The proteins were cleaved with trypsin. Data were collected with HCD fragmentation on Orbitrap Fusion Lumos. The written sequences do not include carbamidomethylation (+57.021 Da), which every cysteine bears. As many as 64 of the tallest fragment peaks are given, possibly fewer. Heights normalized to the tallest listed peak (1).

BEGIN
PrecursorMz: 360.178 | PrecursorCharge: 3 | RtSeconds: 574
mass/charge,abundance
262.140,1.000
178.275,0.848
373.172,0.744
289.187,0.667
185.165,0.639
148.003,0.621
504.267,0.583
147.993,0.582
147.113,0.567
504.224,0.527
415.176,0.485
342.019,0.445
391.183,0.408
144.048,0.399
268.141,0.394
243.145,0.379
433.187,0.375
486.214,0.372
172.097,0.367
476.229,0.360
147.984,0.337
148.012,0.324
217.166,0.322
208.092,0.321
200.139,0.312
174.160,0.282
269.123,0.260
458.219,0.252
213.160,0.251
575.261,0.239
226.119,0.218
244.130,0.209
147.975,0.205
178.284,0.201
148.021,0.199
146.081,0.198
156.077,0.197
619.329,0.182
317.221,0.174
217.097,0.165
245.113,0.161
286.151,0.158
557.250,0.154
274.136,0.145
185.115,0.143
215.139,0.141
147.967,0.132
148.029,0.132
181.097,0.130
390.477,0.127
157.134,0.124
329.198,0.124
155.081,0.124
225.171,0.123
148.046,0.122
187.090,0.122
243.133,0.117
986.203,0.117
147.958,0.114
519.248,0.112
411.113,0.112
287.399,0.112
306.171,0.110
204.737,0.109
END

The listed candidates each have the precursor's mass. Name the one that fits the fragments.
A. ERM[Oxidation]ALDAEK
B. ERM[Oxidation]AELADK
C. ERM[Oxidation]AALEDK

C, that is, ERM[Oxidation]AALEDK.

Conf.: confident
Matched peaks: 147.113: y1, 187.090: y3-H2O²⁺, 208.092: b3-H2O²⁺, 217.097: b3²⁺, 244.130: y2-H2O, 245.113: y2-NH3, 262.140: y2, 268.141: b2-H2O, 269.123: b2-NH3, 286.151: b2, 373.172: y3-H2O, 391.183: y3, 415.176: b3-H2O, 433.187: b3, 476.229: a4, 486.214: b4-H2O, 504.224: b4, 504.267: y4, 557.250: b5-H2O, 575.261: b5